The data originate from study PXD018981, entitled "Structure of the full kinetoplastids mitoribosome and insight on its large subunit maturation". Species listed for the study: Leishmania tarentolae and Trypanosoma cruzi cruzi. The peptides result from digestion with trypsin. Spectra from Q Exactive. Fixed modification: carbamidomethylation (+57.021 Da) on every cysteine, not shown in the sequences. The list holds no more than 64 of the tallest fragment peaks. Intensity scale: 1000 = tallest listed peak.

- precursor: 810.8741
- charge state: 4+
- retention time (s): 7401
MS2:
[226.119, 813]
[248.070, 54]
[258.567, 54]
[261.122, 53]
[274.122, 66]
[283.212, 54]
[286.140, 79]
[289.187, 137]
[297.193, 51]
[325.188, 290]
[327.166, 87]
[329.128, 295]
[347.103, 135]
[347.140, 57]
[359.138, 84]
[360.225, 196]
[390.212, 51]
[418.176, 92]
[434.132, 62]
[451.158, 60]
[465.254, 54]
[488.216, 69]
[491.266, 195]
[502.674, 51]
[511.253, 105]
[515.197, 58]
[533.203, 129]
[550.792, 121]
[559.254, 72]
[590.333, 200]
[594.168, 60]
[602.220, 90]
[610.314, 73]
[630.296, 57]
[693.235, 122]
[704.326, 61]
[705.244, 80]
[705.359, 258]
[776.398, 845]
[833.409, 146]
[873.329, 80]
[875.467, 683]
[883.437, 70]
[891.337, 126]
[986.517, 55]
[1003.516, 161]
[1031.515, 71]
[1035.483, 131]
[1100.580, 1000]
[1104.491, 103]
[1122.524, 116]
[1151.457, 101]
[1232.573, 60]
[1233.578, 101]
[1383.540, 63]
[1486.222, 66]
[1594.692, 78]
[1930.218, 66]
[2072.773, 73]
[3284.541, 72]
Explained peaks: internal QP = 226.119 | internal SC = 248.070 | internal PY = 261.122 | internal MAA = 274.122 | internal VAD = 286.140 | y3 = 289.187 | internal PQV = 325.188 | b3-H2O = 329.128 | internal CAD = 347.103 | b3 = 347.140 | internal CPT = 359.138 | y4 = 360.225 | b4 = 418.176 | internal SCAD = 434.132 | y5 = 491.266 | internal PQVAD = 511.253 | b5-H2O = 515.197 | b5 = 533.203 | y11++ = 550.792 | y6 = 590.333 | b6 = 693.235 | y7 = 705.359 | y8 = 776.398 | b8-H2O = 873.329 | y9 = 875.467 | b8 = 891.337 | y10 = 1003.516 | y11 = 1100.580 | b10 = 1151.457 | b14 = 1594.692
Potential peptides:
#1 VSCADCPTPYSKDIEMASQPQVADVMAAAK, 0.99
Monoisotopic mass: 3239.4607 Da; Explained intensity: 75%; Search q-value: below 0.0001; Organism: Leishmania tarentolae; Observed mass: 3239.467 Da; Order not fixed by the main ion series: V1-C3, P7-T8, P9-Y10, S11-I14, E15-Q19, A28-K30